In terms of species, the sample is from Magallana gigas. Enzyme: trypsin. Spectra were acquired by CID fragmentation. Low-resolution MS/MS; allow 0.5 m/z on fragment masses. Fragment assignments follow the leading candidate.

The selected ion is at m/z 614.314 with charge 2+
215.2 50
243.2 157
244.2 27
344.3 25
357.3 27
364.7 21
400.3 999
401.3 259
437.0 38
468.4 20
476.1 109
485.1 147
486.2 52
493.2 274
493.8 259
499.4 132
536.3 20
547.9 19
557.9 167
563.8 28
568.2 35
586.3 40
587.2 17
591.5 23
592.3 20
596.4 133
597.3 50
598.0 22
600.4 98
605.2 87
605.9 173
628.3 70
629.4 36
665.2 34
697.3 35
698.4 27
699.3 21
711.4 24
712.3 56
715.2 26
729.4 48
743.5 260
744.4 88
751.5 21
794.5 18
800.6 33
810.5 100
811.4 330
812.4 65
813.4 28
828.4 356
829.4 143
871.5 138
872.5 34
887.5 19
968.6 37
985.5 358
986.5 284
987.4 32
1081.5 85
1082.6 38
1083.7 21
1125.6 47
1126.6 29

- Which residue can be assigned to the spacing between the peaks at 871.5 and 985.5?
  Measured gap 114.0 versus residue mass 114.0: a match to asparagine (N).

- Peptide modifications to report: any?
  No reportable modification.

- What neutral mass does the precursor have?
  Multiplying (m/z − 1.00728) by 2 gives a neutral mass of 1226.613 Da.

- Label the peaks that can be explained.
  400.3: y4; 499.4: y5 +V; 628.3: y6 +E; 743.5: y7 +D; 871.5: y8 +Q; 985.5: y9 +N; 493.2: y9 2+; 557.9: y10 2+ +E; 243.2: b2 +IE; 357.3: b3 +N; 485.1: b4 +Q; 600.4: b5 +D; 729.4: b6 +E; 828.4: b7 +V; 1081.5: b10 +PGV; 968.6: y9-NH3; 468.4: b4-NH3; 711.4: b6-H2O; 712.3: b6-NH3; 810.5: b7-H2O; 811.4: b7-NH3; 215.2: a2; 605.2: prec-H2O 2+; 401.3: y4 M+1; 486.2: b4 M+1; 629.4: y6 M+1; 744.4: y7 M+1; 812.4: b7-NH3 M+1; 829.4: b7 M+1; 872.5: y8 M+1; 986.5: y9 M+1; 1082.6: b10 M+1

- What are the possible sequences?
  1) IENQDEVPGVK - 99%

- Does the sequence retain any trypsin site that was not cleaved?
  Zero missed sites.

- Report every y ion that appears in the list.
  y4, y5, y6, y7, y8, y9 and y10.